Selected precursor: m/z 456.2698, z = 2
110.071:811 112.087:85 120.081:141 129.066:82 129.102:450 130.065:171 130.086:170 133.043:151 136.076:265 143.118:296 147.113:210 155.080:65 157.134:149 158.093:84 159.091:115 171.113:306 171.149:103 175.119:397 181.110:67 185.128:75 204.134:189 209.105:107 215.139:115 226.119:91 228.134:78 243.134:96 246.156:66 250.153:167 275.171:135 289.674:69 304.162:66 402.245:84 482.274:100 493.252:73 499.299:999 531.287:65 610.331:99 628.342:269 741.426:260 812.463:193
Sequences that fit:
* VAIEPGAVR | 0.99
Elemental formula: C40H70N12O12
Calculated monoisotopic mass: 910.5236 Da
Explained intensity: 54%
Source protein: Sorbitol dehydrogenase (SORD, G1T704)
Precursor neutral mass: 910.525 Da
Residues the ladder does not order: G6-V8
Ion assignments: y5 at 499.299 | y1 at 175.119 | b2 at 171.113 | a2 at 143.118 | y6 at 628.342 | y7 at 741.426 | y8 at 812.463 | y5²⁺ at 250.153 | internal-AI-CO at 157.134 | internal-IE-CO at 215.139 | y5-NH3 at 482.274 | y6-H2O at 610.331 | internal-IE at 243.134 | internal-PGA at 226.119 | R-NH3 immonium at 112.087 | y1-NH3 at 158.093 | y4 at 402.245 | internal-GA at 129.066 | internal-GAV at 228.134 | internal-AI at 185.128 | internal-PG at 155.080

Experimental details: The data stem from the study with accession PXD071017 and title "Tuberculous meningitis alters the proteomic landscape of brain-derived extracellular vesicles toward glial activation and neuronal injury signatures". The sample was sourced from Oryctolagus cuniculus. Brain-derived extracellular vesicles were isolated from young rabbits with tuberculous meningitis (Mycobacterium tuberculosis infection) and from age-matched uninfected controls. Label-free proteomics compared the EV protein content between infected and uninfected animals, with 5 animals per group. Sample conditions: material: brain-derived extracellular vesicles. The digest was prepared with trypsin. Acquisition instrument: Orbitrap Exploris 240.